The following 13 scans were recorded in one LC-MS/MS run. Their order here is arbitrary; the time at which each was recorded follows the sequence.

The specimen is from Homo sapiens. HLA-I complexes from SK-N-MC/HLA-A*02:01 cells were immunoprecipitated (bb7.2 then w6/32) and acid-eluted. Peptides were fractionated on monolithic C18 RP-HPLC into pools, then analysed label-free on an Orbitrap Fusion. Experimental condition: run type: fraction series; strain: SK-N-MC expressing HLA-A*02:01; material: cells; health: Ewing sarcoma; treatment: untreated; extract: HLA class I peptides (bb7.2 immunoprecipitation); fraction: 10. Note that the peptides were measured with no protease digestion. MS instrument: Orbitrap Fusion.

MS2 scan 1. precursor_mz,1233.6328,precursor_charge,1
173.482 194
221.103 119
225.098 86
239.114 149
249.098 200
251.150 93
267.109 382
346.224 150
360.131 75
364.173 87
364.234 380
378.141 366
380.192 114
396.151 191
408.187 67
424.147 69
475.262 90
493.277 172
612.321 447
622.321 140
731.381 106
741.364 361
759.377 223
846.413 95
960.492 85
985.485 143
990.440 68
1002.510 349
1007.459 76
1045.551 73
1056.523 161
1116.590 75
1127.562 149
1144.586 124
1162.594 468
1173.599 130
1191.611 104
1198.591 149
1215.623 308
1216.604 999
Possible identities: {"LLHEEHSRAAA": "99%"}
Ion assignments:
173.482 194 (n/a)
221.103 119 (n/a)
225.098 86 (HS internal)
239.114 149 (HE-CO internal)
249.098 200 (HE-H2O internal)
251.150 93 (LH internal)
267.109 382 (HE internal)
346.224 150 (n/a)
360.131 75 (n/a)
364.173 87 (n/a)
364.234 380 (b3)
378.141 366 (HEE-H2O internal)
380.192 114 (LHE internal)
396.151 191 (HEE internal)
408.187 67 (n/a)
424.147 69 (n/a)
475.262 90 (y5)
493.277 172 (b4)
612.321 447 (y6)
622.321 140 (b5)
731.381 106 (a6)
741.364 361 (y7)
759.377 223 (b6)
846.413 95 (b7)
960.492 85 (n/a)
985.485 143 (b8-NH3)
990.440 68 (y9-NH3)
1002.510 349 (b8)
1007.459 76 (y9)
1045.551 73 (n/a)
1056.523 161 (b9-NH3)
1116.590 75 (a10)
1127.562 149 (b10-NH3)
1144.586 124 (b10)
1162.594 468 (n/a)
1173.599 130 (n/a)
1191.611 104 (n/a)
1198.591 149 (n/a)
1215.623 308 (precursor-H2O)
1216.604 999 (precursor-NH3)
Eluted at 21.1 min

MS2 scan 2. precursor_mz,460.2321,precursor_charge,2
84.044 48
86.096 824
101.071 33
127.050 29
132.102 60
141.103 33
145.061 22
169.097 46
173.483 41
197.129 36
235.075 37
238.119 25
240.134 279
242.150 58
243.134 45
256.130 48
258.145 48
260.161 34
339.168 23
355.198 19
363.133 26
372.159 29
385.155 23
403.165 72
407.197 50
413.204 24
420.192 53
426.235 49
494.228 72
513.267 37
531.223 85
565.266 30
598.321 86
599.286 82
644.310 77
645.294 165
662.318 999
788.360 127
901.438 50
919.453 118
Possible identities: {"GSLPASM[Oxidation]QL": "99%"}
Ion assignments:
84.044 48 (imm. Q-NH3)
86.096 824 (imm. L/I)
101.071 33 (imm. Q)
127.050 29 (b2-H2O)
132.102 60 (y1)
141.103 33 (PA-CO internal)
145.061 22 (b2)
169.097 46 (PA internal)
173.483 41 (n/a)
197.129 36 (n/a)
235.075 37 (SM[Oxidation] internal)
238.119 25 (PAS-H2O internal)
240.134 279 (b3-H2O)
242.150 58 (y2-H2O)
243.134 45 (y2-NH3)
256.130 48 (PAS internal)
258.145 48 (b3)
260.161 34 (y2)
339.168 23 (n/a)
355.198 19 (b4)
363.133 26 (SM[Oxidation]Q internal)
372.159 29 (n/a)
385.155 23 (n/a)
403.165 72 (PASM[Oxidation] internal)
407.197 50 (y3)
413.204 24 (n/a)
420.192 53 (n/a)
426.235 49 (b5)
494.228 72 (y4)
513.267 37 (b6)
531.223 85 (PASM[Oxidation]Q internal)
565.266 30 (y5)
598.321 86 (y6-CH4SO)
599.286 82 (n/a)
644.310 77 (y6-H2O)
645.294 165 (y6-NH3)
662.318 999 (y6)
788.360 127 (b8)
901.438 50 (n/a)
919.453 118 (precursor)
Eluted at 50.6 min

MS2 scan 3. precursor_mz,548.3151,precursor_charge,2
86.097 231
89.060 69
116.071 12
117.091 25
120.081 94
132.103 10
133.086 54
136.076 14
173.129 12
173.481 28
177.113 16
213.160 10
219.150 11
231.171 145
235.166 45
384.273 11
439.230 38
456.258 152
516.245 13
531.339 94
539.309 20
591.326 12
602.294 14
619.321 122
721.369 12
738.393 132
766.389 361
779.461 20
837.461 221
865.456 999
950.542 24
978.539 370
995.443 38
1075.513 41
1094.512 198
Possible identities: {"RLADYFVLV": "99%"}
Ion assignments:
86.097 231 (imm. L/I)
89.060 69 (n/a)
116.071 12 (n/a)
117.091 25 (n/a)
120.081 94 (imm. F)
132.103 10 (n/a)
133.086 54 (n/a)
136.076 14 (imm. Y)
173.129 12 (n/a)
173.481 28 (n/a)
177.113 16 (n/a)
213.160 10 (y2-H2O)
219.150 11 (n/a)
231.171 145 (y2)
235.166 45 (n/a)
384.273 11 (n/a)
439.230 38 (b4-NH3)
456.258 152 (b4)
516.245 13 (n/a)
531.339 94 (n/a)
539.309 20 (precursor-H2O++)
591.326 12 (a5)
602.294 14 (b5-NH3)
619.321 122 (b5)
721.369 12 (n/a)
738.393 132 (a6)
766.389 361 (b6)
779.461 20 (n/a)
837.461 221 (a7)
865.456 999 (b7)
950.542 24 (a8)
978.539 370 (b8)
995.443 38 (n/a)
1075.513 41 (n/a)
1094.512 198 (n/a)
Eluted at 96.6 min

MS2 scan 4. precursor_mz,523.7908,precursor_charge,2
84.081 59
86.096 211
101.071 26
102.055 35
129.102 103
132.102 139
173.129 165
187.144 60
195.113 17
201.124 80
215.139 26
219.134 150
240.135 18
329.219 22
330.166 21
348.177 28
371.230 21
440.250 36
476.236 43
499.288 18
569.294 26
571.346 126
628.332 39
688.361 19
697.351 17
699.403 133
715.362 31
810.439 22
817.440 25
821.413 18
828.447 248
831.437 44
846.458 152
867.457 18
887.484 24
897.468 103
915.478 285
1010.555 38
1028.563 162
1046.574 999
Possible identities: {"SLKEIQESL": "99%"}
Ion assignments:
84.081 59 (imm. K-NH3)
86.096 211 (imm. L/I)
101.071 26 (imm. Q)
102.055 35 (imm. E)
129.102 103 (n/a)
132.102 139 (y1)
173.129 165 (a2)
187.144 60 (n/a)
195.113 17 (n/a)
201.124 80 (b2)
215.139 26 (n/a)
219.134 150 (y2)
240.135 18 (n/a)
329.219 22 (b3)
330.166 21 (y3-H2O)
348.177 28 (y3)
371.230 21 (LKE internal)
440.250 36 (b4-H2O)
476.236 43 (y4)
499.288 18 (KEIQ internal)
569.294 26 (n/a)
571.346 126 (b5)
628.332 39 (n/a)
688.361 19 (n/a)
697.351 17 (n/a)
699.403 133 (b6)
715.362 31 (n/a)
810.439 22 (b7-H2O)
817.440 25 (n/a)
821.413 18 (n/a)
828.447 248 (b7)
831.437 44 (n/a)
846.458 152 (y7)
867.457 18 (n/a)
887.484 24 (a8)
897.468 103 (b8-H2O)
915.478 285 (b8)
1010.555 38 (n/a)
1028.563 162 (n/a)
1046.574 999 (precursor)
Eluted at 56.6 min

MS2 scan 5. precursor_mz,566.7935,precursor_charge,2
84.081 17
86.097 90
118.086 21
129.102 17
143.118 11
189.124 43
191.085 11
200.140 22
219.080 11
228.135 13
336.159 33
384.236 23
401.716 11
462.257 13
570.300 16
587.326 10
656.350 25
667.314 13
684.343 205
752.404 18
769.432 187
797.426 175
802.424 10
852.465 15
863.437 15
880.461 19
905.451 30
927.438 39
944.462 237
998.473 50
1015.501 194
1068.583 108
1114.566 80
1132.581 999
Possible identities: {"NLREGNIM[Oxidation]AV": "99%"}
Ion assignments:
84.081 17 (n/a)
86.097 90 (imm. L/I)
118.086 21 (y1)
129.102 17 (n/a)
143.118 11 (n/a)
189.124 43 (y2)
191.085 11 (M[Oxidation]A-CO internal)
200.140 22 (a2)
219.080 11 (M[Oxidation]A internal)
228.135 13 (b2)
336.159 33 (y3)
384.236 23 (b3)
401.716 11 (n/a)
462.257 13 (n/a)
570.300 16 (b5)
587.326 10 (n/a)
656.350 25 (a6)
667.314 13 (b6-NH3)
684.343 205 (b6)
752.404 18 (n/a)
769.432 187 (a7)
797.426 175 (b7)
802.424 10 (n/a)
852.465 15 (n/a)
863.437 15 (n/a)
880.461 19 (b8-CH4SO)
905.451 30 (y8)
927.438 39 (b8-NH3)
944.462 237 (b8)
998.473 50 (b9-NH3)
1015.501 194 (b9)
1068.583 108 (n/a)
1114.566 80 (n/a)
1132.581 999 (precursor)
Eluted at 42.0 min

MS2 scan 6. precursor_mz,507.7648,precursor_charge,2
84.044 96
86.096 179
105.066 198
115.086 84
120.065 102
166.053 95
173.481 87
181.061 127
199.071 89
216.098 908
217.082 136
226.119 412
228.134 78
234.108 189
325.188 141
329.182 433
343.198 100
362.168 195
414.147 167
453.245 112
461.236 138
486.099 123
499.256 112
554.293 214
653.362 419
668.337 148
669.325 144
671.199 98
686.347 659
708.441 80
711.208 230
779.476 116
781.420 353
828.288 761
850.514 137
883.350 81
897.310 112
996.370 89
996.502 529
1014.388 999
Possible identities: {"SQLPQVQNT": "99%"}
Ion assignments:
84.044 96 (imm. Q-NH3)
86.096 179 (imm. L/I)
105.066 198 (n/a)
115.086 84 (n/a)
120.065 102 (y1)
166.053 95 (n/a)
173.481 87 (n/a)
181.061 127 (n/a)
199.071 89 (b2-NH3)
216.098 908 (b2)
217.082 136 (y2-NH3)
226.119 412 (PQ internal)
228.134 78 (QV internal)
234.108 189 (y2)
325.188 141 (PQV internal)
329.182 433 (b3)
343.198 100 (n/a)
362.168 195 (y3)
414.147 167 (n/a)
453.245 112 (PQVQ internal)
461.236 138 (y4)
486.099 123 (n/a)
499.256 112 (precursor-NH3++)
554.293 214 (b5)
653.362 419 (b6)
668.337 148 (y6-H2O)
669.325 144 (y6-NH3)
671.199 98 (n/a)
686.347 659 (y6)
708.441 80 (n/a)
711.208 230 (n/a)
779.476 116 (n/a)
781.420 353 (b7)
828.288 761 (n/a)
850.514 137 (n/a)
883.350 81 (n/a)
897.310 112 (n/a)
996.370 89 (n/a)
996.502 529 (n/a)
1014.388 999 (n/a)
Eluted at 42.4 min

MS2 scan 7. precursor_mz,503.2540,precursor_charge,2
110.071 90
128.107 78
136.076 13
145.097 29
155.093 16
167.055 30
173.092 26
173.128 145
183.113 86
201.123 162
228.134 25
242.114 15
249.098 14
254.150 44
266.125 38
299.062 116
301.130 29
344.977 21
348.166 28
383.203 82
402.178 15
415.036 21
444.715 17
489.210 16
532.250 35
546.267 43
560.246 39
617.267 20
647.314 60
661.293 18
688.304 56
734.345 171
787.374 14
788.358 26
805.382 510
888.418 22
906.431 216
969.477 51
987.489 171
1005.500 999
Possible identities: {"VTASTYHQV": "99%"}
Ion assignments:
110.071 90 (imm. H)
128.107 78 (n/a)
136.076 13 (imm. Y)
145.097 29 (TA-CO internal)
155.093 16 (n/a)
167.055 30 (n/a)
173.092 26 (TA internal)
173.128 145 (a2)
183.113 86 (b2-H2O)
201.123 162 (b2)
228.134 25 (y2-H2O)
242.114 15 (n/a)
249.098 14 (n/a)
254.150 44 (b3-H2O)
266.125 38 (HQ internal)
299.062 116 (n/a)
301.130 29 (YH internal)
344.977 21 (n/a)
348.166 28 (n/a)
383.203 82 (y3)
402.178 15 (TYH internal)
415.036 21 (n/a)
444.715 17 (b8++)
489.210 16 (STYH internal)
532.250 35 (n/a)
546.267 43 (y4)
560.246 39 (n/a)
617.267 20 (n/a)
647.314 60 (y5)
661.293 18 (n/a)
688.304 56 (n/a)
734.345 171 (y6)
787.374 14 (y7-H2O)
788.358 26 (y7-NH3)
805.382 510 (y7)
888.418 22 (b8)
906.431 216 (y8)
969.477 51 (n/a)
987.489 171 (n/a)
1005.500 999 (precursor)
Eluted at 26.6 min

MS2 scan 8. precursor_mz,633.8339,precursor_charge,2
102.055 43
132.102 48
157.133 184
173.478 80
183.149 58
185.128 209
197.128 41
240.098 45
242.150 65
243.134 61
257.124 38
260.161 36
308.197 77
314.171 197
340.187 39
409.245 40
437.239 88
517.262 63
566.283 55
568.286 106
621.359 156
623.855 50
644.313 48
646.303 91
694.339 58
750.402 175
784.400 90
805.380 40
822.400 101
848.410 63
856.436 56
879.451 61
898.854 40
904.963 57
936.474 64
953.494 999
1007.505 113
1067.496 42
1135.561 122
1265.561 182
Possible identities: {"ALEPPLEEQQI": "99%"}
Ion assignments:
102.055 43 (imm. E)
132.102 48 (y1)
157.133 184 (a2)
173.478 80 (n/a)
183.149 58 (n/a)
185.128 209 (b2)
197.128 41 (n/a)
240.098 45 (n/a)
242.150 65 (y2-H2O)
243.134 61 (y2-NH3)
257.124 38 (QQ internal)
260.161 36 (y2)
308.197 77 (PPL internal)
314.171 197 (b3)
340.187 39 (LEP internal)
409.245 40 (n/a)
437.239 88 (LEPP internal)
517.262 63 (y4)
566.283 55 (PPLEE internal)
568.286 106 (n/a)
621.359 156 (b6)
623.855 50 (n/a)
644.313 48 (n/a)
646.303 91 (y5)
694.339 58 (PPLEEQ internal)
750.402 175 (b7)
784.400 90 (n/a)
805.380 40 (n/a)
822.400 101 (n/a)
848.410 63 (n/a)
856.436 56 (y7)
879.451 61 (b8)
898.854 40 (n/a)
904.963 57 (n/a)
936.474 64 (y8-NH3)
953.494 999 (y8)
1007.505 113 (b9)
1067.496 42 (n/a)
1135.561 122 (b10)
1265.561 182 (n/a)
Eluted at 74.5 min

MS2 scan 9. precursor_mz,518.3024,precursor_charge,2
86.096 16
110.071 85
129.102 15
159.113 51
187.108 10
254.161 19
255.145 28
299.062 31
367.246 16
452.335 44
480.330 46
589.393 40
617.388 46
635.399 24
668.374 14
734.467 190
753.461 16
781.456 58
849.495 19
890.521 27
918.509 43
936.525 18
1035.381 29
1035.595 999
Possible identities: {"SVDPRLIHV": "98%"}
Ion assignments:
86.096 16 (imm. L/I)
110.071 85 (imm. H)
129.102 15 (n/a)
159.113 51 (a2)
187.108 10 (b2)
254.161 19 (n/a)
255.145 28 (y2)
299.062 31 (n/a)
367.246 16 (PRL internal)
452.335 44 (n/a)
480.330 46 (PRLI internal)
589.393 40 (n/a)
617.388 46 (PRLIH internal)
635.399 24 (n/a)
668.374 14 (b6)
734.467 190 (y6)
753.461 16 (a7)
781.456 58 (b7)
849.495 19 (y7)
890.521 27 (a8)
918.509 43 (b8)
936.525 18 (n/a)
1035.381 29 (n/a)
1035.595 999 (precursor)
Eluted at 51.3 min

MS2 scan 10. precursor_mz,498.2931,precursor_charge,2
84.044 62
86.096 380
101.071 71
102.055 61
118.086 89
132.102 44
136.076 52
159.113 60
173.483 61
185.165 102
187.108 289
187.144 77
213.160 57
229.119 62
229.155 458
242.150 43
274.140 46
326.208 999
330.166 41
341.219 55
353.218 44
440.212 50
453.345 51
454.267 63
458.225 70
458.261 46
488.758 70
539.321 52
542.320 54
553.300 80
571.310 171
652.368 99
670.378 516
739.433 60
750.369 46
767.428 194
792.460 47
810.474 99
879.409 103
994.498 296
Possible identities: {"VIQTEVPPL": "99%"}
Ion assignments:
84.044 62 (imm. E-H2O)
86.096 380 (imm. L/I)
101.071 71 (imm. Q)
102.055 61 (imm. E)
118.086 89 (n/a)
132.102 44 (y1)
136.076 52 (n/a)
159.113 60 (n/a)
173.483 61 (n/a)
185.165 102 (a2)
187.108 289 (n/a)
187.144 77 (n/a)
213.160 57 (b2)
229.119 62 (EV internal)
229.155 458 (y2)
242.150 43 (IQ internal)
274.140 46 (n/a)
326.208 999 (y3)
330.166 41 (TEV internal)
341.219 55 (b3)
353.218 44 (n/a)
440.212 50 (n/a)
453.345 51 (n/a)
454.267 63 (n/a)
458.225 70 (QTEV internal)
458.261 46 (n/a)
488.758 70 (n/a)
539.321 52 (n/a)
542.320 54 (n/a)
553.300 80 (b5-H2O)
571.310 171 (b5)
652.368 99 (b6-H2O)
670.378 516 (b6)
739.433 60 (a7)
750.369 46 (n/a)
767.428 194 (b7)
792.460 47 (n/a)
810.474 99 (n/a)
879.409 103 (n/a)
994.498 296 (n/a)
Eluted at 74.4 min

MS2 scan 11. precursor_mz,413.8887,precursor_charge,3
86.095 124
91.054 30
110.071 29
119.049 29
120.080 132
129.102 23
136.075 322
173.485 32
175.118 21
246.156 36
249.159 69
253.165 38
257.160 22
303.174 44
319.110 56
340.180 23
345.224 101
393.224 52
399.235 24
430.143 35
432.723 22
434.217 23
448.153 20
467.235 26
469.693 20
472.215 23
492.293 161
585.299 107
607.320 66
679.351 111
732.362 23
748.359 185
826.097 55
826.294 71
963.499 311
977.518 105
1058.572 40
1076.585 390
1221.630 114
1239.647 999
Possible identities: {"YLREADFARV": "99%"}
Ion assignments:
86.095 124 (imm. L/I)
91.054 30 (n/a)
110.071 29 (n/a)
119.049 29 (n/a)
120.080 132 (imm. F)
129.102 23 (n/a)
136.075 322 (imm. Y)
173.485 32 (n/a)
175.118 21 (n/a)
246.156 36 (n/a)
249.159 69 (a2)
253.165 38 (n/a)
257.160 22 (y2-NH3)
303.174 44 (n/a)
319.110 56 (n/a)
340.180 23 (n/a)
345.224 101 (y3)
393.224 52 (n/a)
399.235 24 (LRE internal)
430.143 35 (n/a)
432.723 22 (n/a)
434.217 23 (n/a)
448.153 20 (n/a)
467.235 26 (n/a)
469.693 20 (n/a)
472.215 23 (READ internal)
492.293 161 (y4)
585.299 107 (n/a)
607.320 66 (y5)
679.351 111 (n/a)
732.362 23 (n/a)
748.359 185 (b6)
826.097 55 (n/a)
826.294 71 (n/a)
963.499 311 (y8)
977.518 105 (n/a)
1058.572 40 (y9-H2O)
1076.585 390 (y9)
1221.630 114 (n/a)
1239.647 999 (precursor)
Eluted at 51.3 min

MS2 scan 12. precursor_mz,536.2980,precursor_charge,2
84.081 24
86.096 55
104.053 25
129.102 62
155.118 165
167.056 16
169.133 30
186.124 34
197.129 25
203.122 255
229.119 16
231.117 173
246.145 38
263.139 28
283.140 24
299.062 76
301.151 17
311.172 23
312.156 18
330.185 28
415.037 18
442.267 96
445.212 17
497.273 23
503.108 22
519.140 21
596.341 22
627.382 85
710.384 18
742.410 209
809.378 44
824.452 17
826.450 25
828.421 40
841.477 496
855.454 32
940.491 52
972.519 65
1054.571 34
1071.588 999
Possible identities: {"VMVDGKPVNL": "99%"}
Ion assignments:
84.081 24 (imm. K-NH3)
86.096 55 (imm. L/I)
104.053 25 (imm. M)
129.102 62 (n/a)
155.118 165 (n/a)
167.056 16 (n/a)
169.133 30 (PV-CO internal)
186.124 34 (GK internal)
197.129 25 (PV internal)
203.122 255 (a2)
229.119 16 (y2-NH3)
231.117 173 (b2)
246.145 38 (y2)
263.139 28 (n/a)
283.140 24 (n/a)
299.062 76 (n/a)
301.151 17 (DGK internal)
311.172 23 (PVN internal)
312.156 18 (n/a)
330.185 28 (b3)
415.037 18 (n/a)
442.267 96 (y4)
445.212 17 (b4)
497.273 23 (n/a)
503.108 22 (n/a)
519.140 21 (n/a)
596.341 22 (n/a)
627.382 85 (y6)
710.384 18 (n/a)
742.410 209 (y7)
809.378 44 (n/a)
824.452 17 (y8-NH3)
826.450 25 (b8)
828.421 40 (n/a)
841.477 496 (y8)
855.454 32 (n/a)
940.491 52 (b9)
972.519 65 (y9)
1054.571 34 (n/a)
1071.588 999 (precursor)
Eluted at 56.0 min

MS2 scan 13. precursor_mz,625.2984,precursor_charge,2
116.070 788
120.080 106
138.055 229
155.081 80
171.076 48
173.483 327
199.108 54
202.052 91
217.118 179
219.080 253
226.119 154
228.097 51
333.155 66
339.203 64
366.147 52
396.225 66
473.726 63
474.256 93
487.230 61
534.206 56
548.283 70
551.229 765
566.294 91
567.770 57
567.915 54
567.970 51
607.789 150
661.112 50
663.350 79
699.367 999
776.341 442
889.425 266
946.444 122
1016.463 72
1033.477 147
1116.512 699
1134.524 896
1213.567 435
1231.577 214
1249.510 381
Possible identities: {"AM[Oxidation]FGQPGALGSTP": "99%"}
Ion assignments:
116.070 788 (y1)
120.080 106 (imm. F)
138.055 229 (n/a)
155.081 80 (b2-CH4SO)
171.076 48 (n/a)
173.483 327 (n/a)
199.108 54 (y2-H2O)
202.052 91 (n/a)
217.118 179 (y2)
219.080 253 (b2)
226.119 154 (QP internal)
228.097 51 (n/a)
333.155 66 (FGQ internal)
339.203 64 (PGAL internal)
366.147 52 (b3)
396.225 66 (PGALG internal)
473.726 63 (n/a)
474.256 93 (y5)
487.230 61 (b5-CH4SO)
534.206 56 (b5-NH3)
548.283 70 (n/a)
551.229 765 (b5)
566.294 91 (n/a)
567.770 57 (n/a)
567.915 54 (n/a)
567.970 51 (n/a)
607.789 150 (n/a)
661.112 50 (n/a)
663.350 79 (n/a)
699.367 999 (y8)
776.341 442 (b8)
889.425 266 (b9)
946.444 122 (b10)
1016.463 72 (n/a)
1033.477 147 (b11)
1116.512 699 (b12-H2O)
1134.524 896 (b12)
1213.567 435 (n/a)
1231.577 214 (n/a)
1249.510 381 (n/a)
Eluted at 62.4 min